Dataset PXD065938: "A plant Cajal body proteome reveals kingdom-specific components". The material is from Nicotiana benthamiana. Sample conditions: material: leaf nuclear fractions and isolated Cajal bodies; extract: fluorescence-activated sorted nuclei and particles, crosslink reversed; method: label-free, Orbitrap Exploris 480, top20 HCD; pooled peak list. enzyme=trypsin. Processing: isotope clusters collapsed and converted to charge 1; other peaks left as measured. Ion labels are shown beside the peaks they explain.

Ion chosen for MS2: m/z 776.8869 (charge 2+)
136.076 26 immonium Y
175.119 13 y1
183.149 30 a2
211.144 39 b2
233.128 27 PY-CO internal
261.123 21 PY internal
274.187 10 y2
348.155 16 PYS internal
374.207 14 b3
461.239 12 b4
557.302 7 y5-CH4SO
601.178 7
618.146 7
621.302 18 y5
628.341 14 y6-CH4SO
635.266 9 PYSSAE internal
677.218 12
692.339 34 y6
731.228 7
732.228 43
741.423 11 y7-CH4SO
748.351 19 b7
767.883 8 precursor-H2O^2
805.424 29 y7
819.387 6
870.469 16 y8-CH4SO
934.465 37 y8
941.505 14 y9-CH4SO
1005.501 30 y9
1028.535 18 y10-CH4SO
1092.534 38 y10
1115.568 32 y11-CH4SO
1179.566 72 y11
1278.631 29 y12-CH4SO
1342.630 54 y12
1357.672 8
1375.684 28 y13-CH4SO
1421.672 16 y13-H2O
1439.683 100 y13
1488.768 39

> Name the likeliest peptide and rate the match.
LPYSSAELAAM(ox)EVR, confident